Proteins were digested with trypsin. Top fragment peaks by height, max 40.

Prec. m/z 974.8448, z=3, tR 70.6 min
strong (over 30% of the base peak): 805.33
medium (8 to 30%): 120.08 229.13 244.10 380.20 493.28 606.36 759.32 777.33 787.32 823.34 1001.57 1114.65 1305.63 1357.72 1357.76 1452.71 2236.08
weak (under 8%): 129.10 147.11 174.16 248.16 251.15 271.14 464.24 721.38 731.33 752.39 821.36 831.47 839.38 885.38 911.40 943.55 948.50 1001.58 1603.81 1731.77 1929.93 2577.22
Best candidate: LHEILPQLGINEIFGDNANLSGITN[Deamidated]TK
Probability: 95%
PTMs: deamidation on N25; Precursor mass error: -0.3 ppm; Backbone bonds with an ion: 13 of 26; Measured neutral mass: 2921.513 Da; Residues whose order the peaks leave open: L1-H2, P6-Q7, L8-G9, I10-E12, G15-A18, N19-L20, S21-I23, T24-N25, T26-K27
Labelled peaks: Imm-F at 120.08, y1-H2O+ at 129.10, y2+ at 248.16, b2+ at 251.15, b3+ at 380.20, y4+ at 464.24, b4+ at 493.28, b5+ at 606.36, y7+ at 721.38, b7+ at 831.47, y9+ at 948.50, b9+ at 1001.58, y13+ at 1305.63, b12+ at 1357.76, y14+ at 1452.71